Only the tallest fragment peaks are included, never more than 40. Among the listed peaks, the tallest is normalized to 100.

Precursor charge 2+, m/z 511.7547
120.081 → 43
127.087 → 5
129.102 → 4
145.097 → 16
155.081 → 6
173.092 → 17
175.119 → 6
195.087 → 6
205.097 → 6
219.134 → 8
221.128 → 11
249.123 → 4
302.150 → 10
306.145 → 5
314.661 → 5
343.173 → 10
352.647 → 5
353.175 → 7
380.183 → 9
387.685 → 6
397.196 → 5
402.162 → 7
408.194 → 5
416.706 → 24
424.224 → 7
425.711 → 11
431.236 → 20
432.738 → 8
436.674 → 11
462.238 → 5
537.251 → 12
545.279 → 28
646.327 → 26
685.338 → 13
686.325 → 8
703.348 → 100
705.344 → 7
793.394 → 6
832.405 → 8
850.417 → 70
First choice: ATFGTNGAQR
Match confidence: firm, 99%
Monoisotopic mass: 1021.4941 Da; From protein: Histidine-rich glycoprotein (HRG, P04196); Protein's organism: Homo sapiens; Observed mass: 1021.495 Da; Stretches of unproven order: A1-T2, G7-Q9
Peak identities: 120.08 F immonium, 145.10 a2, 155.08 b2-H2O, 173.09 b2, 175.12 y1, 205.10 internal-FG, 221.13 internal-TF-CO, 249.12 internal-TF, 302.15 b3-H2O, 306.15 internal-TFG, 314.66 y6-H2O 2+, 343.17 y7-H2O 2+, 416.71 y8-H2O 2+, 425.71 y8 2+, 431.24 y4, 545.28 y5, 646.33 y6, 685.34 y7-H2O, 686.33 y7-NH3, 703.35 y7, 832.41 y8-H2O, 850.42 y8

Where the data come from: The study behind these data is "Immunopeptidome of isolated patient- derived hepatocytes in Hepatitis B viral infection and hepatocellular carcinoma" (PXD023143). In terms of species, the sample is from Homo sapiens. The sample: extract: HLA-I bound peptides (immunoprecipitation). Note that the peptides were measured with no protease digestion. Setup: Orbitrap Fusion Lumos, HCD.